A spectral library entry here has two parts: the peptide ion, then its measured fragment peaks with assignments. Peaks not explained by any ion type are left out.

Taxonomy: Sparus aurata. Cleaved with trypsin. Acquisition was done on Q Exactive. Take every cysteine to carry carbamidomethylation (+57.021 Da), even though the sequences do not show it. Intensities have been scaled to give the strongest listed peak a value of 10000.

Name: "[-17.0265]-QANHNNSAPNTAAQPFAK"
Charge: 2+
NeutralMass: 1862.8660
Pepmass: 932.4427
mass: [462.269,802.316,820.326,924.422,1044.542,218.149,548.219,662.258,923.918,406.182,434.178,129.102,731.281,1274.547,147.112,1403.609,749.293,1402.600,217.132,316.163,573.301,661.363,245.127,583.281,593.751,1202.609,1115.575,557.733,1203.501,130.086]
rel: [10000,4381,3908,3900,3600,3176,3172,2683,2406,2374,2323,2292,2200,2192,2174,2131,2045,2005,1825,1799,1459,1450,1443,1248,1205,1162,1023,986,921,920]
ion: ["y4","b8-H2O","b8","parent-NH3²⁺ isotope","y10","y2","b5","b6","parent-NH3²⁺","a4","b4","y1-H2O","b7-H2O","b13","y1","b14 isotope","b7","b14","int PF-CO","int PFA","y5-NH3","y6","int PF","int PNTAAQ","b12-NH3²⁺","y12","y11","b11-H2O²⁺","b12","y1-NH3"]
Est. probability: 0.99

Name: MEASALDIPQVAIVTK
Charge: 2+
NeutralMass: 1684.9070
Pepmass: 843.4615
mass: [855.525,261.089,1083.635,332.126,233.094,396.222,1196.719,325.185,509.305,147.112,968.608,226.117,129.102,401.147,608.374,531.348,460.311,230.112,248.159,347.227,419.156,1267.754,201.086,472.184,1354.786,718.303,159.076,212.102,130.086,201.122,490.193,630.413]
rel: [10000,4993,3337,2764,2727,2563,2327,2177,2168,2109,2094,1852,1776,1505,1461,1282,1246,1238,1232,1194,1093,1088,1081,1064,1052,1042,1038,1033,894,882,858,851]
ion: ["y8","b2","y10","b3","a2","int PQVA","y11","int PQV","int PQVAI","y1","y9","int PQ","y1-H2O","b4-H2O","int PQVAIV","y5","y4","int ASA","y2","y3","b4","y12","int EA","b5-H2O","y13","b7","int AS","int ASA-H2O","y1-NH3","int VT","b5","y6"]
Est. probability: 0.99

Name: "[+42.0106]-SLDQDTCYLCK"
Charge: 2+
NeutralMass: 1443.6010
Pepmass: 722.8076
mass: [136.075,307.142,129.102,147.112,229.117,225.122,130.086,201.122,101.071,959.391,244.091,420.225,102.055,844.363,243.132,583.286,215.138,133.042,1202.474]
rel: [10000,4163,3616,3479,2876,2407,2352,2323,2284,2220,2025,1796,1412,1260,1122,1101,1078,978,939]
ion: ["imm. Y","y2","y1-H2O","y1","int LD","b2-H2O","y1-NH3","int LD-CO","imm. Q","y7","int DQ","y3","a1","y6","b2","y4","a2","imm. C(cam)","y9"]
Est. probability: 0.99